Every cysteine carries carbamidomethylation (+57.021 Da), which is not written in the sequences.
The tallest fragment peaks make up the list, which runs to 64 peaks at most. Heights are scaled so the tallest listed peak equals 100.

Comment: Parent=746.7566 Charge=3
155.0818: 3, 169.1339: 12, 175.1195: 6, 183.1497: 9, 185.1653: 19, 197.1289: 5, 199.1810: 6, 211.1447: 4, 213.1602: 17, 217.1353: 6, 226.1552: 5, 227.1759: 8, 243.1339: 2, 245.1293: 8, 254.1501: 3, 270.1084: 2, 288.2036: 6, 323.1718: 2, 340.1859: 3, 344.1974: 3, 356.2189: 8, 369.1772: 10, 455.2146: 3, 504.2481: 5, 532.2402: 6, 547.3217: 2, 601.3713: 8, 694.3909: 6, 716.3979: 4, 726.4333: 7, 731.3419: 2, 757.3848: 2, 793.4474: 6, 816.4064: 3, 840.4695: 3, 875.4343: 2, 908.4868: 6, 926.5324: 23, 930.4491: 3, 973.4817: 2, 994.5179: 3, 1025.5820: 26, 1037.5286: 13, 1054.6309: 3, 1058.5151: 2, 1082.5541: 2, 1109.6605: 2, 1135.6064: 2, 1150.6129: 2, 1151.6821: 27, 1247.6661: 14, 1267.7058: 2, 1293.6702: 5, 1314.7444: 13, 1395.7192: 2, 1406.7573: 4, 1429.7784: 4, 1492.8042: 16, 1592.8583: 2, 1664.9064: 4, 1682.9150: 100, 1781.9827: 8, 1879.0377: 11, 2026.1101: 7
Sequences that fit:
  LVFPVPGVDYPKPLDIAEIR [high, 99%]
Monoisotopic mass: 2237.2460 Da; Intensity explained: 66%; Bonds covered: 13 of 19; From protein: Vibriobactin utilization protein ViuB (viuB3, A0ABY3Z9S7); Species: Streptomyces rimosus; Measured neutral mass: 2237.248 Da
Ion assignments: 175.1195 (y1); 288.2036 (y2); 601.3713 (y5); 716.3979 (y6); 926.5324 (y8); 1054.6309 (y9); 1151.6821 (y10); 1314.7444 (y11); 1429.7784 (y12); 1682.9150 (y15); 1781.9827 (y16); 1879.0377 (y17); 2026.1101 (y18); 213.1602 (b2); 1664.9064 (y15-H2O); 185.1653 (a2); 155.0818 (PG internal); 169.1339 (PV-CO internal); 183.1497 (PL-CO internal); 197.1289 (PV internal); 211.1447 (PL internal); 217.1353 (FP-CO internal); 226.1552 (PK internal); 243.1339 (EI internal); 245.1293 (FP internal); 254.1501 (VPG internal); 344.1974 (VFP internal); 369.1772 (PGVD internal); 504.2481 (DYPK internal); 532.2402 (PGVDY internal)

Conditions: The sample was taken from Streptomyces rimosus subsp. rimosus. Digestion: trypsin. MS instrument: Q Exactive HF. Multiply charged fragments may be listed at their singly charged m/z, since the data were charge-deconvoluted.